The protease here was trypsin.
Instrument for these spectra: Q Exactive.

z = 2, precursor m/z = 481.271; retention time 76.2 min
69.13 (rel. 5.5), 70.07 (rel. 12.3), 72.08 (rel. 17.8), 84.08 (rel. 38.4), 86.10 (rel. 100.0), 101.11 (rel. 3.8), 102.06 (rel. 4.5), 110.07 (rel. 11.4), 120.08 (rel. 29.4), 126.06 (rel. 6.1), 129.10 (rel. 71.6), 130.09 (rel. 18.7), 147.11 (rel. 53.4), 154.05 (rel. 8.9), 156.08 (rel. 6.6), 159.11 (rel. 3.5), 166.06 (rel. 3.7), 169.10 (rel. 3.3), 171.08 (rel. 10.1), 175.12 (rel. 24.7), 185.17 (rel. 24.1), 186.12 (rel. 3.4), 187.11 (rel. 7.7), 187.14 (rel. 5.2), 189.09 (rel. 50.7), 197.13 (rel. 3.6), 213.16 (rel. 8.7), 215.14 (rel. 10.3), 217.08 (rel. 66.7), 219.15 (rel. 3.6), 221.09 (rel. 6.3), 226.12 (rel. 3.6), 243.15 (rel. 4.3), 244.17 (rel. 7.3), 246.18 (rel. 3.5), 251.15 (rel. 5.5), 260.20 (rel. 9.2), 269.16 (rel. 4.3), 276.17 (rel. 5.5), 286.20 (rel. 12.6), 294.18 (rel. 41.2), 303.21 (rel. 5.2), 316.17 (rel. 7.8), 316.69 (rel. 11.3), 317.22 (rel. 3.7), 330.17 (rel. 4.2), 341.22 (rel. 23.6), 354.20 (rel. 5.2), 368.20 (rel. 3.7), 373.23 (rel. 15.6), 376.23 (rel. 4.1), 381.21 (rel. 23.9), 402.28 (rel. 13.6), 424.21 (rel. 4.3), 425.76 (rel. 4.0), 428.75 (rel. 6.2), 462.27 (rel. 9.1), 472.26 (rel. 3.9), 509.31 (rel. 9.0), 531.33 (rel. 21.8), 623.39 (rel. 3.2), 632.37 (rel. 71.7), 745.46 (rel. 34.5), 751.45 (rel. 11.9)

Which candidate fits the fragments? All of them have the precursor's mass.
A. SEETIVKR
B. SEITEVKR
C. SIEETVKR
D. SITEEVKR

Option B: SEITEVKR. b and y ions with a match: 6 for A, 10 for B, 7 for C and 5 for D.

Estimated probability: 99%
Peak identities: 72.08 [Imm-V]; 84.08 [Imm-K-NH3]; 86.10 [Imm-L/I]; 101.11 [Imm-K]; 102.06 [Imm-E]; 175.12 [y1]; 187.14 [IT-CO internal]; 189.09 [a2]; 197.13 [IT-H2O internal]; 215.14 [IT internal]; 217.08 [b2]; 303.21 [y2]; 316.69 [y5 2+]; 330.17 [b3]; 373.23 [y6 2+]; 402.28 [y3]; 428.75 [y7-H2O 2+]; 472.26 [precursor-H2O 2+]; 531.33 [y4]; 632.37 [y5]; 745.46 [y6]